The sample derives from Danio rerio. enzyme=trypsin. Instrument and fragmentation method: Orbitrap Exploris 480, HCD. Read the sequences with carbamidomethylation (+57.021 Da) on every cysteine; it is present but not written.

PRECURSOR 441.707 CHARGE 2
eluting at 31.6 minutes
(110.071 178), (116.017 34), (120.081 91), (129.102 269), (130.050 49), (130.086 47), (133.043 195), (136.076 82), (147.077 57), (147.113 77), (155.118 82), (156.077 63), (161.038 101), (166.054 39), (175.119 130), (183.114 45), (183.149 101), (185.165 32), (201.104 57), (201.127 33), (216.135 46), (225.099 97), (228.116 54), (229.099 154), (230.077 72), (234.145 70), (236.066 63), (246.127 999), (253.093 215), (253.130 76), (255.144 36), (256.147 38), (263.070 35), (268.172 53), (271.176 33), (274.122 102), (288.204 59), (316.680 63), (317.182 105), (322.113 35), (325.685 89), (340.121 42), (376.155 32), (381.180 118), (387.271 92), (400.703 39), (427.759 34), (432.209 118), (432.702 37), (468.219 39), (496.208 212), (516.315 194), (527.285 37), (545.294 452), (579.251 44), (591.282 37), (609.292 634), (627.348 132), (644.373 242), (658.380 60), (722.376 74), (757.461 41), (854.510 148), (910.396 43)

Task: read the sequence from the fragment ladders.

Precursor (2+) at m/z 441.707: neutral mass 881.399 Da.

y series read C-terminus first; origin at water plus a proton (19.018):
y1 147.113: +128.095 = K
y2 234.145: +87.032 = S
y3 381.180: +147.035 = M(+15.99)
y4 496.208: +115.028 = D
y5 609.292: +113.084 = L/I
y6 722.376: +113.084 = L/I
Mass difference, last y ion to MH+: 160.03 = C(+57.02)

Peptide: CILDM(ox)SK | calculated mass: 881.399 Da. Note that the steps do not separate L from I.

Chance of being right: 0.99
Peaks accounted for:
246.13  a2
609.29  y5
545.29  y5-CH4SO
129.10  y1-H2O
496.21  y4
133.04  a1
432.21  y4-CH4SO
381.18  y3
317.18  y3-CH4SO
274.12  b2
147.11  y1
722.38  y6
234.15  y2
658.38  y6-CH4SO
130.09  y1-NH3
216.14  y2-H2O
591.28  y5-H2O
432.70  precursor-H2O^2+
376.16  internal-LDM(ox)